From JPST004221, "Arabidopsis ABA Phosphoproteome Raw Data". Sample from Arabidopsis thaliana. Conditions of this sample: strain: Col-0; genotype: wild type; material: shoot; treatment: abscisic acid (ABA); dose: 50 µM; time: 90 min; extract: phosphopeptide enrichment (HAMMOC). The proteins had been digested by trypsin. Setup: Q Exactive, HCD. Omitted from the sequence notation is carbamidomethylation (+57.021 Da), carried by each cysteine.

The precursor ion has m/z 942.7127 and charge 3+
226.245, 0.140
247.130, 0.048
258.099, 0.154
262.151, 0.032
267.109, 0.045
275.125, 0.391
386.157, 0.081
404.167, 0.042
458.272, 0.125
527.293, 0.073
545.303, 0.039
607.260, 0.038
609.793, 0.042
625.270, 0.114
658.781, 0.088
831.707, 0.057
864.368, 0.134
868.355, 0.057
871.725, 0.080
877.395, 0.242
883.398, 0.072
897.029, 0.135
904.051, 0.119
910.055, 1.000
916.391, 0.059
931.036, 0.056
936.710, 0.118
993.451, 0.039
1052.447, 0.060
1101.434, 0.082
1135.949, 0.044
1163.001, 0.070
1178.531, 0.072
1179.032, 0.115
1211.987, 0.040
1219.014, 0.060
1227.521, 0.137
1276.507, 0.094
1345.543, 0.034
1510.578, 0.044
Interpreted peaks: 247.130 a_2, 262.151 y_2, 267.109 int. HE, 275.125 b_2, 386.157 b_3-H2O, 404.167 b_3, 458.272 y_4, 527.293 y_5-H3PO4, 607.260 y_5-H2O, 609.793 y_10-H3PO4++, 625.270 y_5, 658.781 y_10++, 868.355 b_15-H3PO4++, 897.029 y_22+++, 910.055 parent-H3PO4+++, 936.710 parent-H2O+++, 993.451 y_8, 1052.447 b_18-H3PO4++, 1101.434 b_18++, 1135.949 b_19-H3PO4++, 1163.001 y_20-H3PO4++, 1211.987 y_20++, 1227.521 y_21-H3PO4++, 1276.507 y_21++, 1510.578 b_13
Best candidate: HHESEYGTTHSEDRS(+79.97)PRDS(+79.97)PVSR (very likely)
Elemental formula: C108H166N38O48P2 | Theoretical neutral mass: 2825.1192 Da | Mass error: -1.0 ppm | Explained intensity: 68% | Bond coverage: 8 of 22 | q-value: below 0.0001 | Observed mass: 2825.116 Da